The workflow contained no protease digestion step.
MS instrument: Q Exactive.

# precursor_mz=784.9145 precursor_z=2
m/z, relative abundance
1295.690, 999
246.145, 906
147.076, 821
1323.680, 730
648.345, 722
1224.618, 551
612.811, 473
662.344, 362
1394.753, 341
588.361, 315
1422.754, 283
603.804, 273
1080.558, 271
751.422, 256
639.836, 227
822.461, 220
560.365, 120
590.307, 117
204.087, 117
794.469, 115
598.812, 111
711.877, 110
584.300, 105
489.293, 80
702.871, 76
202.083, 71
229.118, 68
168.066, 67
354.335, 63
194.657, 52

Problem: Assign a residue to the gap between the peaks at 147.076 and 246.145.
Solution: Measured gap 99.069 versus residue mass 99.068: a match to valine (V).

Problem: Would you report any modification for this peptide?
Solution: No, nothing to report.

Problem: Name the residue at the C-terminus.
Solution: Q (glutamine).

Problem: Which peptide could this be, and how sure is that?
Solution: GRKFVYAGSNSGVVQ (prob. 99%)

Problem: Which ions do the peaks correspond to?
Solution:
ion	m/z
y(1)	147.076
y(2)	246.145
b(4)	489.293
b(5)	588.361
b(6)	751.422
b(7)	822.461
b(10)	1080.558
b(11) 2+	584.300
b(12)	1224.618
b(12) 2+	612.811
b(13)	1323.680
b(13) 2+	662.344
b(14)	1422.754
b(14) 2+	711.877
y(2)-NH3	229.118
b(12)-H2O 2+	603.804
b(14)-H2O 2+	702.871
a(5)	560.365
a(7)	794.469
a(13)	1295.690
a(14)	1394.753
internal SN	202.083

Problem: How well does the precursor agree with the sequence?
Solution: Error +2.4 ppm vs. calculated m/z 784.9126.

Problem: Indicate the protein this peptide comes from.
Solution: Semaphorin-4D (Sema4d, O09126, Mus musculus), residues 483 to 497.

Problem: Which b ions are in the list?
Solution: b4, b5, b6, b7, b10, b11, b12, b13 and b14.

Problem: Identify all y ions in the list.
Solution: y1 and y2.